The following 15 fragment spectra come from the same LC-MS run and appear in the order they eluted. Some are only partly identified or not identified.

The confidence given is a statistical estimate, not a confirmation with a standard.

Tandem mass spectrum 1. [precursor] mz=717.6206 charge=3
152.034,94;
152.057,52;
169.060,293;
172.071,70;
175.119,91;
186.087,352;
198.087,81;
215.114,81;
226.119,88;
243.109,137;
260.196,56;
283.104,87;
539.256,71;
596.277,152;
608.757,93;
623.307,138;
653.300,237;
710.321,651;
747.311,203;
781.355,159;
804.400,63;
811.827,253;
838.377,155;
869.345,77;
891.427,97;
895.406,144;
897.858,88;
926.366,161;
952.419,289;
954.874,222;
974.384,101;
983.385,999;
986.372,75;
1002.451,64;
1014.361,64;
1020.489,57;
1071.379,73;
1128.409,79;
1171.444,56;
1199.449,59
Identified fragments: nothing assigned
Hits: no reliable match

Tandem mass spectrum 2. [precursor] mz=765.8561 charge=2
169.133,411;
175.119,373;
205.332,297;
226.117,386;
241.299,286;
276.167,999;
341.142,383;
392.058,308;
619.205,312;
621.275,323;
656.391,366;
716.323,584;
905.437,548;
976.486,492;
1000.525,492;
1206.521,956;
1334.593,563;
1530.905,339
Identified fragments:
  175.119 y1
  276.167 y2
  621.275 y5
  905.437 y8
  976.486 y9
  1206.521 y11
  1334.593 y12
  716.323 y13++
  169.133 a2
  226.117 int PQ
Hits:
- VPQDDAGNITEDTR, 99%
Precursor error: +1.2 ppm

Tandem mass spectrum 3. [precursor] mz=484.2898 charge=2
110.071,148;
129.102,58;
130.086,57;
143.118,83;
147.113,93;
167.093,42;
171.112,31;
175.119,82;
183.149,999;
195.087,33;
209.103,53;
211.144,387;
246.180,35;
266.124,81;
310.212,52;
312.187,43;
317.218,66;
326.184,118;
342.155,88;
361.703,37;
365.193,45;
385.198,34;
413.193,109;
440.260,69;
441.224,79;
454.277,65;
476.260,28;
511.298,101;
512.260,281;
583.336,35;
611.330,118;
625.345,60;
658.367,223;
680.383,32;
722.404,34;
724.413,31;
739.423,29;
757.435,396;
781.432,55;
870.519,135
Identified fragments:
  147.113 y1
  246.180 y2
  317.218 y3
  454.277 y4
  511.298 y5
  658.367 y6
  757.435 y7
  870.519 y8
  211.144 b2
  310.212 b3
  326.184 b6++
  722.404 b7
  361.703 b7++
  129.102 y1-H2O
  130.086 y1-NH3
  183.149 a2
  143.118 int AV-CO
  167.093 int GH-CO
  171.112 int AV
  195.087 int GH
  209.103 int HA
  266.124 int GHA
  342.155 int FGH
  365.193 int GHAV
  413.193 int FGHA
  441.224 int VFGH
  110.071 imm H
Hits:
- PIVFGHAVK, 99%
Precursor error: -0.0 ppm

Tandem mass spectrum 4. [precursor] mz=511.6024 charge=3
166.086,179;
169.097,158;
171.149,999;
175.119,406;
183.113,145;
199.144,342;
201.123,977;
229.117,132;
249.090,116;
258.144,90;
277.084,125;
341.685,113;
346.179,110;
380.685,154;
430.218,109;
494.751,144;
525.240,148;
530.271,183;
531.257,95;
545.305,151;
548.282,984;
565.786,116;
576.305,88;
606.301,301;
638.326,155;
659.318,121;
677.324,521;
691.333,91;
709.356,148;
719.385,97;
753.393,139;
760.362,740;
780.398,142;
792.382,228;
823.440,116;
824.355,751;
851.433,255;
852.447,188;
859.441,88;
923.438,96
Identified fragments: nothing assigned
Hits: no confident match

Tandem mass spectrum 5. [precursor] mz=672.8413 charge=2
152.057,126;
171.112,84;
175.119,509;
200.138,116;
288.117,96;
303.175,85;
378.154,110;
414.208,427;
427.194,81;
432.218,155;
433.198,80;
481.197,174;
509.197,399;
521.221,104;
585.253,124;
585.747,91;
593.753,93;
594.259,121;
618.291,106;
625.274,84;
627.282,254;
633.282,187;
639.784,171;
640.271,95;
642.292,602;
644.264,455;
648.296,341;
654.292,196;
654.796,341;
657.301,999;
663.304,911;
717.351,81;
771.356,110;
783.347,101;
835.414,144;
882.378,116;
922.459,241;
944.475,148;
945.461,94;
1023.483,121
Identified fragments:
  175.119 y1
  432.218 y4
  717.351 y7
  944.475 y10
  288.117 b3
  414.208 y4-H2O
Hits:
- TGEIGAVVAN(deam)AGER, 80%
- other, 20%

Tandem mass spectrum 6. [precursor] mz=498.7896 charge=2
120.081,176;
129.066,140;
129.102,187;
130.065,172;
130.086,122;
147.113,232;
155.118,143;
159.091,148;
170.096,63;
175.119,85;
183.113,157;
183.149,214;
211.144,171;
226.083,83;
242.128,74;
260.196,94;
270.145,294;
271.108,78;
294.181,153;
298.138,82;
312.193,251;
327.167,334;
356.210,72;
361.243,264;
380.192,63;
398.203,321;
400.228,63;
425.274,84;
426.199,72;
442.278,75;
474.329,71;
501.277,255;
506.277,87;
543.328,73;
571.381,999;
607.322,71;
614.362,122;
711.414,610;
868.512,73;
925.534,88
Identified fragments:
  147.113 y1
  260.196 y2
  361.243 y3
  474.329 y4
  571.381 y5
  868.512 y8
  925.534 y9
  129.066 b2
  226.083 b3
  426.199 b5
  129.102 y1-H2O
  130.086 y1-NH3
  398.203 a5
  294.181 int PIT-H2O
  298.138 int D(-h2o)TV
  312.193 int PIT
  425.274 int PITL
Hits:
- AGD(-h2o)TVPITLK, 70%
- AGDT(-h2o)VPITLK, 20%
The fragments leave the site open.

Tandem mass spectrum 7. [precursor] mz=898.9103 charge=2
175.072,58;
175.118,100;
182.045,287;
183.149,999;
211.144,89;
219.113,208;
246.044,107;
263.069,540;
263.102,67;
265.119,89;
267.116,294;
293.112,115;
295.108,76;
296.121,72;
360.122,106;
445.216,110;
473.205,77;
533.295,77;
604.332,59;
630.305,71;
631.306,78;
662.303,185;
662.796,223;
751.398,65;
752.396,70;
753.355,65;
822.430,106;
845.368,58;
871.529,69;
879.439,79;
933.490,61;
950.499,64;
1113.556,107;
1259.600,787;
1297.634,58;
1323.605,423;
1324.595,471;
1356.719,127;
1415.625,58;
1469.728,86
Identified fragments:
  533.295 y5
  604.332 y6
  751.398 y7
  822.430 y8
  950.499 y9
  1113.556 y10
  295.108 b2
  267.116 a2
Hits:
- YMSSSQYQAFAADTVK, 90%
Precursor error: -1.5 ppm

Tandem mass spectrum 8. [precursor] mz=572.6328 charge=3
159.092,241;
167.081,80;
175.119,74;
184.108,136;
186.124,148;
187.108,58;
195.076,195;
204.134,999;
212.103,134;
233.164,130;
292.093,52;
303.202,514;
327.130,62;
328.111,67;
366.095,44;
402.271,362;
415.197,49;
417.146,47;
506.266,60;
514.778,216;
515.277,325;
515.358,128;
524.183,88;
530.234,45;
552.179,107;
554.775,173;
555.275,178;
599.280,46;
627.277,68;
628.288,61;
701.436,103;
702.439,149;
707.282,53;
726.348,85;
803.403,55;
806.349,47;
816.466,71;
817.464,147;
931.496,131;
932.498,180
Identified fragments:
  175.119 y1
  803.403 y8
Hits:
- AVLGNDVEIGANTAVDR at M+2, 50%
- other, 50%

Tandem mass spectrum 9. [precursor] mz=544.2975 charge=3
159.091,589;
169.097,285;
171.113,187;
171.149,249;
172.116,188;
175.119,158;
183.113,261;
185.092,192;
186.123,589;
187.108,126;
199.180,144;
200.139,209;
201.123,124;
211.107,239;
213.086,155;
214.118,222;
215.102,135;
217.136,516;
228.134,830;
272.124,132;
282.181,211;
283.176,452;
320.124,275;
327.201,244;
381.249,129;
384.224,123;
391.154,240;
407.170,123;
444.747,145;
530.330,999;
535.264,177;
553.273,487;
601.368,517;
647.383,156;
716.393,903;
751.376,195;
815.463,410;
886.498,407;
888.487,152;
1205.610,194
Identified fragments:
  530.330 y4
  601.368 y5
  716.393 y6
  815.463 y7
  886.498 y8
  1205.610 y11
  228.134 b2
  327.201 b3
  211.107 b2-NH3
  200.139 a2
  169.097 int AP
  171.113 int AV
  186.123 int NV-CO
  187.108 int VD-CO
  214.118 int NV
  215.102 int VD
  272.124 int VDG
  283.176 int PK(cam)
  320.124 int DGF
  384.224 int PK(cam)T
Hits:
- INVVDGFAVDAPK(cam)TK, 55%
- INVVDGFAVDAPKTK(cam), 15%
- other, 30%
The fragments leave the site open.

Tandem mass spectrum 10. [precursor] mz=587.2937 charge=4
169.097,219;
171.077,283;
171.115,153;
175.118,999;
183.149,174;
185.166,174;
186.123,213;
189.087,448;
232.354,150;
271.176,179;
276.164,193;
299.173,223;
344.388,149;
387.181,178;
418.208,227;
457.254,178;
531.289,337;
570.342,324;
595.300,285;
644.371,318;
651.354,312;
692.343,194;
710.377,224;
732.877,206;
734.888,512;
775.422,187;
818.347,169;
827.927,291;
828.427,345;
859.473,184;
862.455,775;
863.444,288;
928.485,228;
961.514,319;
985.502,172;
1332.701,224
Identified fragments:
  175.118 y1
  418.208 y3
  531.289 y4
  644.371 y5
  775.422 y6
  862.455 y7
  961.514 y8
  734.888 y12++
  827.927 y13++
  985.502 y16++
  189.087 b2
  171.077 b2-H2O
  828.427 y13++ iso1
Hits:
- TSSTDSIWHGQK(cam)VSMLLNER, 55%
- TSSTDSIWH(cam)GQKVSMLLNER, 20%
- other, 25%
The fragments leave the site open.

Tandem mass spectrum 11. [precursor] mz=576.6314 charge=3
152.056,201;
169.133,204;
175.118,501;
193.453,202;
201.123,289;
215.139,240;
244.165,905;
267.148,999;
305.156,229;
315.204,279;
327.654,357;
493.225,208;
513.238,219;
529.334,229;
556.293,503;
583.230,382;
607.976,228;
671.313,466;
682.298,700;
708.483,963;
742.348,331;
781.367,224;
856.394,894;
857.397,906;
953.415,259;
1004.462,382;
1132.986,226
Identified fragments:
  244.165 y2
  315.204 y3
  529.334 y5
  583.230 b5
  682.298 b6
  781.367 b7
  953.415 b9
Hits:
- VAHDC(cam)VVGDFVTLAPK, 90%
Precursor error: +0.7 ppm

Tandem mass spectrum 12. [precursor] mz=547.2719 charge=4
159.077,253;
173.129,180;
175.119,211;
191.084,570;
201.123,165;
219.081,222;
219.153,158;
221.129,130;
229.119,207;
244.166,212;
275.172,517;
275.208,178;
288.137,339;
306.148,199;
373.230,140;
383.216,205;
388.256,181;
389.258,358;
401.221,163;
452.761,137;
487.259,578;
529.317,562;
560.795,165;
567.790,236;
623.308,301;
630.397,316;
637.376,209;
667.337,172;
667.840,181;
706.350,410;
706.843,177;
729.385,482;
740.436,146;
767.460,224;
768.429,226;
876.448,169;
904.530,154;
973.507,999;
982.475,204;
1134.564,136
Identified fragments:
  175.119 y1
  630.397 y6
  767.460 y7
  904.530 y8
  452.761 y8++
  1134.564 y10
  567.790 y10++
  667.337 y12++
  201.123 b2
  706.350 b7
  623.308 y11-NH3++
  173.129 a2
  667.840 y12++ iso1
Hits:
- LSGVADYFAQN(deam)DHHALSLAR, 75%
- other, 25%

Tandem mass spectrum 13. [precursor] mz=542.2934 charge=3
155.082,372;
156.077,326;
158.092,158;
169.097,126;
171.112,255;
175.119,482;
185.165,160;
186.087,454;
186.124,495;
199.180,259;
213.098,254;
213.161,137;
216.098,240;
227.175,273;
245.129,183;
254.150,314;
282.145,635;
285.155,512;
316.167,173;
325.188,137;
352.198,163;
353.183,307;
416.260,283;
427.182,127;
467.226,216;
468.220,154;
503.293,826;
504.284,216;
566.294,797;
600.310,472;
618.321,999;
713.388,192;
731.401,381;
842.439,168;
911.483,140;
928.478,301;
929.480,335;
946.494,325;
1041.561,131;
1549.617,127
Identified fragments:
  175.119 y1
  416.260 y4
  503.293 y5
  618.321 y6
  731.401 y7
  946.494 y9
  282.145 b3
  353.183 b4
  467.226 b5
  566.294 b6
  158.092 y1-NH3
  600.310 y6-H2O
  713.388 y7-H2O
  842.439 y8-NH3
  928.478 y9-H2O
  1041.561 y10-H2O
  155.082 a2
  254.150 a3
  325.188 a4
  171.112 int AV
  185.165 int VI-CO
  186.087 int AN
  213.161 int VI
  216.098 int SQ
  285.155 int VAN
  929.480 y9-H2O iso1
Hits:
- (pyro)-EAVANVISQLDSGALR, 70%
- other, 30%

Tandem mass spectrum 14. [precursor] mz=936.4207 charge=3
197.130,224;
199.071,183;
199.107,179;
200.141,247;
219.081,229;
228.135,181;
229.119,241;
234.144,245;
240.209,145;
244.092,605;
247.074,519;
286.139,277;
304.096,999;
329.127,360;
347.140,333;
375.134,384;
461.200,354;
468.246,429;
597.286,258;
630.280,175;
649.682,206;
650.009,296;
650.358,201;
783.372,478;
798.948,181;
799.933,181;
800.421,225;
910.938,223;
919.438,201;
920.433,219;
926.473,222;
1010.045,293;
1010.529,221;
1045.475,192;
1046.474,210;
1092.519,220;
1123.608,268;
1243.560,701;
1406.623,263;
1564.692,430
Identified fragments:
  234.144 y2
  468.246 y4
  597.286 y5
  783.372 y6
  1045.475 y8
  1406.623 y11
  247.074 b2
  304.096 b3
  375.134 b4
  1243.560 b12
  1564.692 b15
  219.081 a2
  347.140 a4
  199.107 int PT
  228.135 int GAV
  244.092 int N(deam)GA
  1046.474 y8 iso1
Hits:
- MN(deam)GAVGNYNAHLSAYPTFDWESFSK, 85%
- other, 15%
Precursor error: +2.5 ppm

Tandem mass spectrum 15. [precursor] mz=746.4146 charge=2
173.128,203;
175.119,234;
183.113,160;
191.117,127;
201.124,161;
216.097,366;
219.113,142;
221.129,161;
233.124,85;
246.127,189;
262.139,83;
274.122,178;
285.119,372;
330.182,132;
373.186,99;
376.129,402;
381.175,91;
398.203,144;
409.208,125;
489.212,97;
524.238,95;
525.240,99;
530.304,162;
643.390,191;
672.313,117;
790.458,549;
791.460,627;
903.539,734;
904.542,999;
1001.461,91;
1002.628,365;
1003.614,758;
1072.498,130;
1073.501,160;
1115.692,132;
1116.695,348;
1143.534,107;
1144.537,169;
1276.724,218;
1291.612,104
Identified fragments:
  175.119 y1
  530.304 y4
  643.390 y5
  790.458 y6
  903.539 y7
  1115.692 y9
  216.097 b2
  376.129 b3
  489.212 b4
  791.460 y6 iso1
  904.542 y7 iso1
  1116.695 y9 iso1
Hits:
- TNC(cam)LVIFINQIR at M+1, 99%

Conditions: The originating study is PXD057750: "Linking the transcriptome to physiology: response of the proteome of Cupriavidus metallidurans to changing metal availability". Species sampled: Cupriavidus metallidurans CH34. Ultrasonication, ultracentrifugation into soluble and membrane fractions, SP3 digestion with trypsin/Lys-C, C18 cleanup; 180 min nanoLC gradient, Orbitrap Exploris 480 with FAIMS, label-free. Conditions of this sample: medium: Tris-buffered mineral salt medium with sodium gluconate. Protease for the digest: trypsin. Instrument: Orbitrap Exploris 480 (fragmentation by HCD).